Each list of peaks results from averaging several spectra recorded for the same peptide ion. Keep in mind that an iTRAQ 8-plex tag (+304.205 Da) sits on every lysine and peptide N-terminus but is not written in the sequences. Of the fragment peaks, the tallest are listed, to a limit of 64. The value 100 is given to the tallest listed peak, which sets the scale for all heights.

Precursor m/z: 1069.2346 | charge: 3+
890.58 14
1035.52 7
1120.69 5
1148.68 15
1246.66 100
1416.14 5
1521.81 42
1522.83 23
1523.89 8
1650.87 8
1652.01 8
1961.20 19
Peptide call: AAISQDSGLVPIVEPEILLDGEHDIDR [low, 60%]
Ions assigned: 1521.81 = y_13, 1650.87 = y_14, 1416.14 = y_26++, 890.58 = b_6, 1246.66 = b_10, 1522.83 = y_13 13C, 1652.01 = y_14 13C

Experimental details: Sample: Arabidopsis thaliana. Fragmented using CID. Low-resolution MS/MS; allow 0.5 m/z on fragment masses.